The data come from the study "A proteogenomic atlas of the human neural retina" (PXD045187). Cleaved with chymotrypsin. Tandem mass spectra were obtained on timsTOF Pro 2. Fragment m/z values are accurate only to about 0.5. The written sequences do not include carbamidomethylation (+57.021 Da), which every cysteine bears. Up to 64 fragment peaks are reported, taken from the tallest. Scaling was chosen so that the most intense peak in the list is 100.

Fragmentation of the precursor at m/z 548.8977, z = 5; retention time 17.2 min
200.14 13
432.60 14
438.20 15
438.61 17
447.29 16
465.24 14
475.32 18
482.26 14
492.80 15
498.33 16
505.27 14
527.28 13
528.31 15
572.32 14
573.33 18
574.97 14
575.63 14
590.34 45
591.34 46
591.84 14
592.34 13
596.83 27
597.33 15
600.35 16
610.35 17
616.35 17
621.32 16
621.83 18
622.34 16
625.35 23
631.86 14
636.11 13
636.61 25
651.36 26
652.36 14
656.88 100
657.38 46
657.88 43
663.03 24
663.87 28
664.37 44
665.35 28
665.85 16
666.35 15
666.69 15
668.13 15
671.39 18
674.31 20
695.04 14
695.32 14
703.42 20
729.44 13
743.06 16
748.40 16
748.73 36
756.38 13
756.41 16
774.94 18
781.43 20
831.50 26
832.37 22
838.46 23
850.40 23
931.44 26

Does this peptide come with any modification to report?
No, none.

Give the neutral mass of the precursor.
2739.452 Da = 5 × (m/z − 1.00728).

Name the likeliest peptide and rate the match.
AQAKVGSLDNAHHVPGGGNVKIDSQKL
Confidence in the match: confident

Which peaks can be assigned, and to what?
y13^2 at 656.88, y5 at 590.34, y22^3 at 748.73, b12^2 at 596.83, y7 at 831.50, b7-NH3 at 625.35, y6 at 703.42, y15^2 at 774.94, y4 at 475.32, y5-NH3 at 573.33, b5 at 498.33, b11^2 or b16^3 at 528.31, b10^2 at 492.80, y5-H2O at 572.32, b2 at 200.14

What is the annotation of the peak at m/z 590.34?
The peak at m/z 590.34 is assigned to y5, which represents the last 5 residues (DSQKL), charge 1+.